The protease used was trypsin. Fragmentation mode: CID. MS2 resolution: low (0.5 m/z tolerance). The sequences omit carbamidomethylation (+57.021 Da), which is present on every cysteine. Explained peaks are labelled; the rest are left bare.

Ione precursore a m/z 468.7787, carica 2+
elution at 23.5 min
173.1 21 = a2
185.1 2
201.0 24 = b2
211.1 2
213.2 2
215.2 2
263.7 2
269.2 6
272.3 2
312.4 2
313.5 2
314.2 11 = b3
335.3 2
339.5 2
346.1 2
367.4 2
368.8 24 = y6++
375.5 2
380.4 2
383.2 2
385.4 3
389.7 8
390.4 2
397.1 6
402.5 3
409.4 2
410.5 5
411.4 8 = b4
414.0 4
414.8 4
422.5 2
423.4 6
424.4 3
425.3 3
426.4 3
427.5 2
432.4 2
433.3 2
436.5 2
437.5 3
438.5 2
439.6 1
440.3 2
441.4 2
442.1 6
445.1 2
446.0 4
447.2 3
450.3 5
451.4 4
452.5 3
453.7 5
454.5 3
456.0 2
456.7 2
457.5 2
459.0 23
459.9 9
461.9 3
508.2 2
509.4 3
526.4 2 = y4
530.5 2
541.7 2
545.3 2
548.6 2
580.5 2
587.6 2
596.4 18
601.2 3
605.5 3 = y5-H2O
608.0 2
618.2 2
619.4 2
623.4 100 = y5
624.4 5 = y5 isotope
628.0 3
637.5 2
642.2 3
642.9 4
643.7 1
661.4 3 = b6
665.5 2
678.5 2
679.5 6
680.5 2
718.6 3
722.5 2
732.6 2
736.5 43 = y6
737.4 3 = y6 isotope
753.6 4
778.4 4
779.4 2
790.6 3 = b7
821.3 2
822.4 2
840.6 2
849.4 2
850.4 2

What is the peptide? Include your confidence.
SLLPHLEK
Certainty: 99%

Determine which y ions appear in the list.
y4, y5 and y6.

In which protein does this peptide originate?
6-phosphogluconate dehydrogenase, NADP(+)-dependent, decarboxylating (gndA, P80859), residues 86 to 93.